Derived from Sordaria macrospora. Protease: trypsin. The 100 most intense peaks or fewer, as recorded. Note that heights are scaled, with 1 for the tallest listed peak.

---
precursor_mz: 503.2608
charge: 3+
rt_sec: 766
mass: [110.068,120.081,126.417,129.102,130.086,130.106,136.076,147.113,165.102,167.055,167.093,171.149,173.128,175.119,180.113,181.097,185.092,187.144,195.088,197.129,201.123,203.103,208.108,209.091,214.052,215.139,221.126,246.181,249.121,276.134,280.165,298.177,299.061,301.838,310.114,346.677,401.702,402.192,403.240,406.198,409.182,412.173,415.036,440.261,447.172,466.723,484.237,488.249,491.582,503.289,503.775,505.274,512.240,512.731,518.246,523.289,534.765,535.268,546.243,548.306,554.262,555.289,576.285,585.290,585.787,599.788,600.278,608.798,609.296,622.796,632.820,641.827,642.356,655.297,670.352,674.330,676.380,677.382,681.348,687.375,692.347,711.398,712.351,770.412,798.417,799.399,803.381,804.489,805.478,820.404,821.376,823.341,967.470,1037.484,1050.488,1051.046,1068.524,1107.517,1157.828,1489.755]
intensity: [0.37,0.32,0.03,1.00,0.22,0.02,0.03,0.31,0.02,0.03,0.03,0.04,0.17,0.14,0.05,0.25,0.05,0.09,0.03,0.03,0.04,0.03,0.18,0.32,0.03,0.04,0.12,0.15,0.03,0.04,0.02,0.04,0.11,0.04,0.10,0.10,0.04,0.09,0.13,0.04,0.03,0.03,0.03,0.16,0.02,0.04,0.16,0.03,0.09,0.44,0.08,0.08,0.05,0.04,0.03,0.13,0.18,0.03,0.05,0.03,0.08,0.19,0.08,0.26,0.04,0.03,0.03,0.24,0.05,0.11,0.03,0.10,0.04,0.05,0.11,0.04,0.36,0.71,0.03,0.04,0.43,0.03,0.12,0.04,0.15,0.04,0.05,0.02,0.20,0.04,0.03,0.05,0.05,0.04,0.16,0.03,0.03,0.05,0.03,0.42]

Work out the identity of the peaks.
120.081 -> immonium F, 129.102 -> y1-18, 130.086 -> y1-17, 130.106 -> y1-18 M+1, 147.113 -> y1, 167.093 -> int. GH-28, 185.092 -> int. TT-18, 187.144 -> int. LT-28, 195.088 -> int. GH, 197.129 -> int. LT-18, 203.103 -> int. TT, 208.108 -> b2-18, 209.091 -> b2-17, 215.139 -> int. LT, 221.126 -> int. TF-28, 246.181 -> y2, 249.121 -> int. TF, 276.134 -> int. FQ, 310.114 -> int. HDG, 346.677 -> y6^2, 401.702 -> y7-18^2, 402.192 -> y7-17^2, 409.182 -> int. DGHV, 440.261 -> y4, 447.172 -> int. HDGH, 484.237 -> y8^2, 523.289 -> b5-18, 534.765 -> b9^2, 535.268 -> b9^2 M+1, 554.262 -> b10-18^2, 555.289 -> y5, 576.285 -> y10-18^2, 585.290 -> y10^2, 585.787 -> y10^2 M+1, 622.796 -> b11-18^2, 632.820 -> y11-18^2, 641.827 -> y11^2, 670.352 -> b6-18, 674.330 -> y6-18, 681.348 -> y12-18^2, 692.347 -> y6, 798.417 -> b7-18, 799.399 -> b7-17, 803.381 -> y7-17, 820.404 -> y7, 967.470 -> y8, 1050.488 -> b9-18, 1107.517 -> b10-18

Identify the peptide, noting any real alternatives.
1. QPLTTFQHDGHVK: firm, 99%